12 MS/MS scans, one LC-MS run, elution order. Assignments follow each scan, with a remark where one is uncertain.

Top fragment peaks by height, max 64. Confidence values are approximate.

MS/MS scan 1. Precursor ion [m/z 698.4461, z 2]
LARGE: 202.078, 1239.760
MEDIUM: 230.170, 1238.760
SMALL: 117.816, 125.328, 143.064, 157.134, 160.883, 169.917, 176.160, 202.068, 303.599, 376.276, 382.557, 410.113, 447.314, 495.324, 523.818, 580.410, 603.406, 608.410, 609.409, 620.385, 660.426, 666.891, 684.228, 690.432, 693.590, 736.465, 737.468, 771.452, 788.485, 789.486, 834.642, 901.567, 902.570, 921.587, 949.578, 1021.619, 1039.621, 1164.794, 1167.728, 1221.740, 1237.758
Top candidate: K[+229.1629]HLQGGVAK[+229.1629] (prob. 0.80); else [+229.1629]-KHLQGGVAK[+229.1629] (prob. 0.10)
The site of the modification is ambiguous.
Fragment annotation (first sequence): 230.17 cleaved tag, 376.28 y_1, 447.31 y_2, 495.32 b_2, 580.41 a_3, 603.41 y_4, 608.41 b_3, 660.43 y_5, 736.47 b_4, 771.45 y_6-NH3, 788.49 y_6, 901.57 y_7, 921.59 a_7, 949.58 b_7

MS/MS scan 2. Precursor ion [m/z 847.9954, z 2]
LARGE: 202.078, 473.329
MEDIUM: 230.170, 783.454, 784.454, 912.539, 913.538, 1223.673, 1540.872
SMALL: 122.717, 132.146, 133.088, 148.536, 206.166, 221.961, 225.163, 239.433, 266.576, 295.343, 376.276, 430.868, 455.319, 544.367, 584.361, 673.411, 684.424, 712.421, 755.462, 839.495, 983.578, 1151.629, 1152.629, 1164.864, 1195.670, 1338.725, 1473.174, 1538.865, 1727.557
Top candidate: K[+229.1629]PEGAAPAAEAPK[+229.1629] (prob. 0.95)
Chemical formula: C70[13C]8H129N17[15N]2O22
Matched intensity: 44%
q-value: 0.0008
Residues whose order the peaks leave open: K1-P2, G4-A5, P7-A9
Fragment annotation: 230.17 cleaved tag, 376.28 y_1, 455.32 b_2, 473.33 y_2, 544.37 y_3, 584.36 b_3, 673.41 y_4, 684.42 a_5, 712.42 b_5, 755.46 a_6, 783.45 b_6, 912.54 y_7, 913.54 y_7 isotope, 983.58 y_8, 1151.63 b_10, 1152.63 b_10 isotope

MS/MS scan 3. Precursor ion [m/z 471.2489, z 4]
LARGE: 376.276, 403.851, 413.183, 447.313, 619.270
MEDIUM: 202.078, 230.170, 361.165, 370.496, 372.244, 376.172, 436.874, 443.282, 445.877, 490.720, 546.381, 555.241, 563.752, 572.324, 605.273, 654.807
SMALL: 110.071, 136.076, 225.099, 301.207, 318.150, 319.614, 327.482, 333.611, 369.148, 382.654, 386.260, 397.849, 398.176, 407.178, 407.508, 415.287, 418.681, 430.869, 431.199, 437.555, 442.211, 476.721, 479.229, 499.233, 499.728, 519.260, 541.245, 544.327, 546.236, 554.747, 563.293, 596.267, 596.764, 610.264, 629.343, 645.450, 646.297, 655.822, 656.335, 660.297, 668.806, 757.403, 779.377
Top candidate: [+229.1629]-AAAEGQANEQVVAK[+229.1629] with a calcium ion in place of two protons (+37.947 Da) (unlocalised) (prob. 0.90)
Fragment annotation: 230.17 cleaved tag, 301.21 b_1, 372.24 b_2, 376.28 y_1, 415.29 a_3, 443.28 b_3, 447.31 y_2, 519.26 y_7-NH3²⁺, 544.33 a_4, 546.38 y_3, 563.29 y_8²⁺, 572.32 b_4, 629.34 b_5, 645.45 y_4, 757.40 b_6

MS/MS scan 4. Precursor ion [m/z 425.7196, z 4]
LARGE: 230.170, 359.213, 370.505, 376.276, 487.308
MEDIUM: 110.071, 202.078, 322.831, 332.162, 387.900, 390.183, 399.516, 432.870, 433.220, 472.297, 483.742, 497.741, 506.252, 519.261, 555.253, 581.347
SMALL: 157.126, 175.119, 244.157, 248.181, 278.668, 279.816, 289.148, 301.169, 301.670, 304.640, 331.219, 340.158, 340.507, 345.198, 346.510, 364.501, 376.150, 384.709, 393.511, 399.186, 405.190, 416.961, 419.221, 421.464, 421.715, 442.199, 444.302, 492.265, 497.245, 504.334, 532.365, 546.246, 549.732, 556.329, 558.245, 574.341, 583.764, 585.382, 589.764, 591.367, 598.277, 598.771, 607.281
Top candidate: [+229.1629]-ELLQNEDSQK[+229.1629] with a calcium ion in place of two protons (+37.947 Da) (unlocalised) (prob. 0.90)
Fragment annotation: 230.17 cleaved tag, 244.16 y_2-NH3²⁺, 331.22 a_1, 359.21 b_1, 376.28 y_1, 421.46 precursor-NH3⁴⁺, 421.72 precursor-NH3⁴⁺ isotope, 444.30 a_2, 472.30 b_2, 487.31 y_2-NH3, 504.33 y_2, 549.73 y_7-NH3²⁺, 558.25 y_7²⁺, 574.34 y_3-NH3, 585.38 b_3, 591.37 y_3

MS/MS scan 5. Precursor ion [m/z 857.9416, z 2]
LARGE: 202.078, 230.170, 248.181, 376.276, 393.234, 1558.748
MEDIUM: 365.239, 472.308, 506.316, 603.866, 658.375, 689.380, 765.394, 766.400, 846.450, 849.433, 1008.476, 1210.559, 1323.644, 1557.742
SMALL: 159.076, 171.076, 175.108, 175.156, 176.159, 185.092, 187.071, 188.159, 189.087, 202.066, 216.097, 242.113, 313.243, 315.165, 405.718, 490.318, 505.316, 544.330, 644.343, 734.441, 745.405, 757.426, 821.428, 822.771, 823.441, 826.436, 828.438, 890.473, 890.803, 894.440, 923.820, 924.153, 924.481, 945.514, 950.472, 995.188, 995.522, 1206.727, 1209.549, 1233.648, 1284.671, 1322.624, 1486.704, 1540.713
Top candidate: [+229.1629]-YIGSDENW[+15.9949]EK[+229.1629] (prob. 0.90)
Chemical formula: C71[13C]8H117N15[15N]2O25
Matched intensity: 38%
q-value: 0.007
Residues whose order the peaks leave open: G3-D5
Fragment annotation: 230.17 cleaved tag, 365.24 a_1, 376.28 y_1, 393.23 b_1, 505.32 y_2, 506.32 b_2, 689.38 y_3-H2O, 765.39 b_5, 821.43 y_4, 849.43 precursor-NH3²⁺, 894.44 b_6, 950.47 y_5, 1008.48 b_7, 1209.55 y_8, 1210.56 b_8, 1322.62 y_9

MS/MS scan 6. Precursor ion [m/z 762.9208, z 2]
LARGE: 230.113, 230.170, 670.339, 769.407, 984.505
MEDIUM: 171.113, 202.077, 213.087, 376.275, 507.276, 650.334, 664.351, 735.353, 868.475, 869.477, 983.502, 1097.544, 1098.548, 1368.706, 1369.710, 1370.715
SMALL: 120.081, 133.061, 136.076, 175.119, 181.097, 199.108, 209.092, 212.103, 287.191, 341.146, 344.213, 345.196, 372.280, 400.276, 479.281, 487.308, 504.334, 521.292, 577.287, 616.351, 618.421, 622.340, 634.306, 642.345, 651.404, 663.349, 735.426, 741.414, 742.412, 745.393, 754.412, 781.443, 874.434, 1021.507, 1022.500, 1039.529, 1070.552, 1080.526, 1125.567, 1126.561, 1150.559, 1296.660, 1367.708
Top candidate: [+229.1629]-GISEEEFQK[+229.1629] (prob. 0.90)
Chemical formula: C62[13C]8H111N13[15N]2O22
Matched intensity: 18%
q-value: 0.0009
Residues whose order the peaks leave open: none
Fragment annotation: 120.08 imm(F), 230.17 cleaved tag, 287.19 b_1, 372.28 a_2, 376.28 y_1, 400.28 b_2, 487.31 b_3, 504.33 y_2, 616.35 b_4, 651.40 y_3, 745.39 b_5, 754.41 precursor-NH3²⁺, 874.43 b_6, 1021.51 b_7, 1125.57 y_7

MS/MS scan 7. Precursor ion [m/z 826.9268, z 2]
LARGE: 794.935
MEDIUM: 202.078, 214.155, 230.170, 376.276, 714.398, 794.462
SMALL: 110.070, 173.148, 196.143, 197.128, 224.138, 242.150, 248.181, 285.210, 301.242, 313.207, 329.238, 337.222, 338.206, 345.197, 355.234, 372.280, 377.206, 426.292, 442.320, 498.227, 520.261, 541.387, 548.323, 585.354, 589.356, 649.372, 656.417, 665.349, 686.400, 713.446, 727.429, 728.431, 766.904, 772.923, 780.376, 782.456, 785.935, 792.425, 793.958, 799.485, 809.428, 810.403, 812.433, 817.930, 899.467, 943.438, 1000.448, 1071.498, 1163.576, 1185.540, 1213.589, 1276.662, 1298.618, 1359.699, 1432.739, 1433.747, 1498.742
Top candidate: QILLNAGYDC[+57.0215]EK[+229.1629] (prob. 0.99)
Chemical formula: C69[13C]4H118N17[15N]O23S
Matched intensity: 27%
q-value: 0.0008
Residues whose order the peaks leave open: Q1-I2, A6-G7, C10-E11
Fragment annotation: 214.16 a_2, 224.14 b_2-H2O, 230.17 cleaved tag, 242.15 b_2, 337.22 b_3-H2O, 338.21 b_3-NH3, 355.23 b_3, 376.28 y_1, 665.35 y_3, 780.38 y_4, 817.93 precursor-H2O²⁺, 943.44 y_5, 1071.50 y_7, 1185.54 y_8, 1298.62 y_9

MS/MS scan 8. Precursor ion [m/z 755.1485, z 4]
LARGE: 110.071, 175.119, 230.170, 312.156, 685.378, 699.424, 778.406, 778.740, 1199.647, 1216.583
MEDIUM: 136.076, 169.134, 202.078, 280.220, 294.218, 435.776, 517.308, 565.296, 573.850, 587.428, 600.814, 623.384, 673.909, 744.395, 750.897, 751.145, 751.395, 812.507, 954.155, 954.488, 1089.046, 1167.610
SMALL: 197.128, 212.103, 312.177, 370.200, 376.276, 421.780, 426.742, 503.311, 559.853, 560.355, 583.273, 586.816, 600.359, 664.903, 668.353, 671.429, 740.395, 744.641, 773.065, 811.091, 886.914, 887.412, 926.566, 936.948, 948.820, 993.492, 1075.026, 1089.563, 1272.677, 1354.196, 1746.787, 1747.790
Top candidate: [+229.1629]-K[+229.1629]PGEYLVTLYTEQSQDPIYHR plus a sodium ion in place of a proton (+21.982 Da), site not determined (prob. 0.90)
Fragment annotation: 110.07 imm(H), 136.08 imm(Y), 175.12 y_1, 230.17 cleaved tag, 294.22 b_1²⁺, 312.18 y_2, 435.78 b_4²⁺, 517.31 b_5²⁺, 573.85 b_6²⁺, 583.27 y_9²⁺, 587.43 b_1, 623.38 b_7²⁺, 664.90 b_8-H2O²⁺, 668.35 y_5-NH3, 673.91 b_8²⁺, 685.38 y_5, 750.90 precursor-NH3⁴⁺, 751.15 precursor-NH3⁴⁺ isotope, 751.40 precursor-NH3⁴⁺ 2nd isotope, 886.91 y_14²⁺, 887.41 y_14²⁺ isotope

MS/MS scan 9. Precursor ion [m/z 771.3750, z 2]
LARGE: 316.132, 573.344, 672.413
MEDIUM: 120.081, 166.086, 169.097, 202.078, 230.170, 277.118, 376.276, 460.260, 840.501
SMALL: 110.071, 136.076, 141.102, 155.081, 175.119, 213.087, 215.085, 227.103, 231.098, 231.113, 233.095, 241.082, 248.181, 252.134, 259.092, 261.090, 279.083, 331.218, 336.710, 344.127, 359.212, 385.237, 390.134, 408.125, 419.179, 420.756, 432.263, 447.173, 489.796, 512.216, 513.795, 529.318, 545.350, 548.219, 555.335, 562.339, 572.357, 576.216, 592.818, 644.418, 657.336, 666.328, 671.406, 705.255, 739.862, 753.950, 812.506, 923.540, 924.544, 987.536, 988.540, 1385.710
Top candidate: [+229.1629]-ETIVPAM[+15.9949]MEEF (prob. 0.98)
Chemical formula: C65[13C]4H109N12[15N]O22S2
Matched intensity: 74%
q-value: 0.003
Residues whose order the peaks leave open: P5-A6, M8-E10
Fragment annotation: 120.08 imm(F), 141.10 internal PA-CO, 166.09 y_1, 169.10 internal PA, 230.17 cleaved tag, 231.10 internal EE-CO, 233.10 internal ME-CO, 241.08 internal EE-H2O, 259.09 internal EE, 261.09 internal ME, 277.12 y_2-H2O, 279.08 internal M[+15.9949]M, 316.13 internal PAM[+15.9949], 331.22 a_1, 359.21 b_1, 390.13 internal MEE, 408.13 internal M[+15.9949]ME, 432.26 a_2, 447.17 internal PAM[+15.9949]M, 460.26 b_2, 545.35 a_3, 555.34 b_3-H2O, 573.34 b_3, 576.22 internal PAM[+15.9949]ME, 644.42 a_4, 672.41 b_4, 705.26 internal PAM[+15.9949]MEE, 812.51 a_6, 840.50 b_6, 923.54 b_7-CH4SO, 987.54 b_7

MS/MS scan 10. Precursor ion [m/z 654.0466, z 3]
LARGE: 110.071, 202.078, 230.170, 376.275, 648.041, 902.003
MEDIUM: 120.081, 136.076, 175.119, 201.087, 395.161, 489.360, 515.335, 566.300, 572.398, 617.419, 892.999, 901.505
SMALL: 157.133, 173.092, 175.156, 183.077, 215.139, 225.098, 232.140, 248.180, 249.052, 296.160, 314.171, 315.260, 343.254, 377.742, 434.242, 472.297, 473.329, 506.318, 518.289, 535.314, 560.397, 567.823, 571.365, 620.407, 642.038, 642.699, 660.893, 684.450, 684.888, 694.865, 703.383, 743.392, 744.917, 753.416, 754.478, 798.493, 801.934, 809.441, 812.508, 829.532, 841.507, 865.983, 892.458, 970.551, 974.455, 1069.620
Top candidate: [+229.1629]-IEVIQNVVPEPVK[+229.1629] plus a potassium ion in place of a proton (+37.956 Da), site not determined (prob. 0.90)
Fragment annotation: 230.17 cleaved tag, 315.26 a_1, 343.25 b_1, 376.28 y_1, 472.30 b_2, 566.30 y_8-NH3²⁺, 571.37 b_3, 572.40 y_3, 648.04 precursor-H2O³⁺, 684.45 b_4, 744.92 y_11²⁺, 809.44 y_12²⁺, 812.51 b_5

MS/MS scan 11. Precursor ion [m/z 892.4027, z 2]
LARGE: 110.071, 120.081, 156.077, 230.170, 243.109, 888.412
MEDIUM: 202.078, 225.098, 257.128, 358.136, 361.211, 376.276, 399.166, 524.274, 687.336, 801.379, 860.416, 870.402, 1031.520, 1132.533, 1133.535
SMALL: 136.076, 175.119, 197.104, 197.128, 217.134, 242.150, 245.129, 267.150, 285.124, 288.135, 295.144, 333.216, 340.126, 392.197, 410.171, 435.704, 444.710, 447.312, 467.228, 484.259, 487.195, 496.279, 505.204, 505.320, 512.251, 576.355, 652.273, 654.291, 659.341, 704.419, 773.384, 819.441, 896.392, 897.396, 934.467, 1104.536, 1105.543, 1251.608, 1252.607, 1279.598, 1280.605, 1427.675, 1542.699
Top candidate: [+229.1629]-MYYNSPFFFDSH (prob. 0.99)
Chemical formula: C83[13C]4H111N16[15N]O22S
Matched intensity: 77%
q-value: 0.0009
Residues whose order the peaks leave open: P6-F7
Fragment annotation: 110.07 imm(H), 120.08 imm(F), 136.08 imm(Y), 156.08 y_1, 217.13 internal PF-CO, 225.10 y_2-H2O, 230.17 cleaved tag, 243.11 y_2, 245.13 internal PF, 267.15 internal FF-CO, 295.14 internal FF, 333.22 a_1, 340.13 y_3-H2O, 358.14 y_3, 361.21 b_1, 392.20 internal PFF, 410.17 internal FFD, 487.20 y_4-H2O, 496.28 a_2, 505.20 y_4, 524.27 b_2, 652.27 y_5, 654.29 internal PFFFD, 659.34 a_3, 687.34 b_3, 773.38 a_4, 801.38 b_4, 860.42 a_5, 870.40 b_5-H2O, 888.41 b_5, 896.39 y_7, 897.40 y_7 isotope, 1104.54 a_7, 1105.54 a_7 isotope, 1132.53 b_7, 1133.54 b_7 isotope, 1251.61 a_8, 1279.60 b_8, 1280.61 b_8 isotope

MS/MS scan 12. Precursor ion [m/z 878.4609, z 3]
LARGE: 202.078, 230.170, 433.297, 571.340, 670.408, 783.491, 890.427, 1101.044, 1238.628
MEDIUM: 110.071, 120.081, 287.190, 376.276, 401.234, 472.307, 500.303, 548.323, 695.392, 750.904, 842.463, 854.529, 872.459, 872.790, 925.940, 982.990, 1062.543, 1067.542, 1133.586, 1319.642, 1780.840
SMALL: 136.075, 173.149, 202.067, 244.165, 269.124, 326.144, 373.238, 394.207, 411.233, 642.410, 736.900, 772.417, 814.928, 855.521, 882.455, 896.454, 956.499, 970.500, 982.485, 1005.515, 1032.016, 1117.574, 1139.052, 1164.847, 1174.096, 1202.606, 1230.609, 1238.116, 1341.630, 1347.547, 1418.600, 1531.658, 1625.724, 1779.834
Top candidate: [+229.1629]-GNVAVLAPGNGLGEAGYFFDGK[+229.1629] and a sodium ion in place of a proton (+21.982 Da), position not fixed by the fragments (prob. 0.90)
Fragment annotation: 120.08 imm(F), 136.08 imm(Y), 230.17 cleaved tag, 269.12 internal PGN, 287.19 b_1, 326.14 internal PGNG, 373.24 a_2, 376.28 y_1, 401.23 b_2, 433.30 y_2, 472.31 a_3, 500.30 b_3, 548.32 y_3, 571.34 b_4, 642.41 a_5, 670.41 b_5, 695.39 y_4, 783.49 b_6, 842.46 y_5, 854.53 b_7, 872.46 precursor-H2O³⁺, 872.79 precursor-NH3³⁺, 890.43 y_15²⁺, 925.94 y_16²⁺, 982.49 y_17²⁺, 1005.52 y_6, 1032.02 y_18²⁺, 1062.54 y_7, 1067.54 y_19²⁺, 1133.59 y_8, 1174.10 y_21²⁺, 1341.63 y_10, 1779.83 y_15, 1780.84 y_15 isotope

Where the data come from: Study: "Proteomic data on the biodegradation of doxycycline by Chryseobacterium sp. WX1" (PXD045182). The sample was taken from Chryseobacterium sp. P567. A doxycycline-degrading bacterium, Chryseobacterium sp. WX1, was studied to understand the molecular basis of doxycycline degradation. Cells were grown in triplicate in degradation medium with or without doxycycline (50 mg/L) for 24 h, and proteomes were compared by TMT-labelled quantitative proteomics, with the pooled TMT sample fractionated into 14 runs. Sample conditions: strain: WX1; material: cells; time: 24 h; medium: doxycycline degradation medium. Enzymatic digestion was performed using trypsin. These are HCD spectra acquired on Orbitrap Exploris 480.